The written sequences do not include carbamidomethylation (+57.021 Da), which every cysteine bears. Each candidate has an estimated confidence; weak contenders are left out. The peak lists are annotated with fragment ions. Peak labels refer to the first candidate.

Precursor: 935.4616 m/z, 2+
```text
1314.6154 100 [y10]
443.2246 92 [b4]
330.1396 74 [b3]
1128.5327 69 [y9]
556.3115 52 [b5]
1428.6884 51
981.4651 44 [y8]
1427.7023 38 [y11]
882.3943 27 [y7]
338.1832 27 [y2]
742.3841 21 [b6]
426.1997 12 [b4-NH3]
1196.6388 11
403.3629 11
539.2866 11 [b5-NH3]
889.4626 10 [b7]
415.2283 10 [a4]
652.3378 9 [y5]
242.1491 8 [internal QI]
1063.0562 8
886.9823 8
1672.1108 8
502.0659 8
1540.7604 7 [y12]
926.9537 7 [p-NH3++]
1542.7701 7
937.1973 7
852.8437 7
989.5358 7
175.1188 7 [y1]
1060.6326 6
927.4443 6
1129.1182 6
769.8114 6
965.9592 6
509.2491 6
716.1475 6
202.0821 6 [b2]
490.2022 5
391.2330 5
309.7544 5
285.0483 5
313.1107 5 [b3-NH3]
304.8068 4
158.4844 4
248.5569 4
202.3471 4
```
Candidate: SNQIIWFVDDTNVYR
P(correct): 0.99
Matched intensity: 75% | Precursor neutral mass: 1868.909 Da | Residues the ladder does not order: S1-N2, T11-V13

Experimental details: The sample under study is from Homo sapiens. Fragmentation type: HCD.